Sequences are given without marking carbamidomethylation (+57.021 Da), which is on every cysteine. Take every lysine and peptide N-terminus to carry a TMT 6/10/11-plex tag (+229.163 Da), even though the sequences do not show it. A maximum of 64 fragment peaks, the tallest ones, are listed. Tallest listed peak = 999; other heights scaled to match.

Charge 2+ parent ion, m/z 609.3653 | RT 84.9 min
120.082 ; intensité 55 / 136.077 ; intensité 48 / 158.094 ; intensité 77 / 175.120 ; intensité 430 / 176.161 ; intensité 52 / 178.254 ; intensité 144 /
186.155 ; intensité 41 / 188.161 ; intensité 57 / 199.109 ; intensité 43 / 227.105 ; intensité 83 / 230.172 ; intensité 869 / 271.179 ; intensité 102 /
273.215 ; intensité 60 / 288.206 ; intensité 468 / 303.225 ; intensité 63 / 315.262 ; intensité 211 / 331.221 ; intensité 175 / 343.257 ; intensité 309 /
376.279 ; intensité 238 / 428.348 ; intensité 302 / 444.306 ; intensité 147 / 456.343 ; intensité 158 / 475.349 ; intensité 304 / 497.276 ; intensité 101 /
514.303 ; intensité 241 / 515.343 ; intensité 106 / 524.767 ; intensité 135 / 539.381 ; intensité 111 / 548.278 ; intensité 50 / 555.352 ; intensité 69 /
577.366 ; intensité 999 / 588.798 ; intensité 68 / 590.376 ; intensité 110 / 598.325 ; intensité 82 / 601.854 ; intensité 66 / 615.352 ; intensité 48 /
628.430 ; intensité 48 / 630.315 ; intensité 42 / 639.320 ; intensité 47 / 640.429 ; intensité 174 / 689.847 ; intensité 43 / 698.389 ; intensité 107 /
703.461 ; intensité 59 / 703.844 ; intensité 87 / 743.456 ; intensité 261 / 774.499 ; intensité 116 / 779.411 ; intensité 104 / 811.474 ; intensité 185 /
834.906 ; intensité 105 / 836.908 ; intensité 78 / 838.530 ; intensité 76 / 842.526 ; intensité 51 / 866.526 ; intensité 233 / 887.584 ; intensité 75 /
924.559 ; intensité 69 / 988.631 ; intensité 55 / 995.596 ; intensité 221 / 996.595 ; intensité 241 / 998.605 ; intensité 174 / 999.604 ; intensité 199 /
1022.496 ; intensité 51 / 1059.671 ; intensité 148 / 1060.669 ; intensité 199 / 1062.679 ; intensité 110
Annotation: 175.120 = y1 | 288.206 = y2 | 514.303 = y4 | 615.352 = y5 | 343.257 = b1 | 456.343 = b2 | 158.094 = y1-NH3 | 271.179 = y2-NH3 | 497.276 = y4-NH3 | 598.325 = y5-NH3 | 698.389 = y6-CH4SO | 811.474 = y7-CH4SO | 539.381 = b3-CH4SO | 640.429 = b4-CH4SO | 866.526 = b6-CH4SO | 315.262 = a1 | 428.348 = a2 | 577.366 = precursor-CH4SO++ | 230.172 = whole tag
ID: LIM(ox)TPELR - 0.99
PTMs: oxidation on M3; Calculated mass: 1216.7052 Da; Mass error: +8.9 ppm; Matched intensity: 52%; Protein: RNA polymerase, sigma 54 subunit, RpoN (Dhaf_4719, B8FXW3); Protein's organism: Desulfitobacterium hafniense

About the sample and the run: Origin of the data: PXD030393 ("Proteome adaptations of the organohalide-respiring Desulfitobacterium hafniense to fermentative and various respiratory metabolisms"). The origin of the sample is Desulfitobacterium hafniense DCB-2. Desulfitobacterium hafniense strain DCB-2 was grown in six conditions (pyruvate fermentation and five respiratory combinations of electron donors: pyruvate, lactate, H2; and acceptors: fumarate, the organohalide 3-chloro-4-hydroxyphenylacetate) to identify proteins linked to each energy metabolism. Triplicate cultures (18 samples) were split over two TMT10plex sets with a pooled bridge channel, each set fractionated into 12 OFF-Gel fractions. Experimental condition: strain: DCB-2; material: cells; extract: OFF-Gel peptide fraction; fraction: 06. Digestion: trypsin. Fragment spectra were generated by HCD and measured on Orbitrap Fusion Lumos.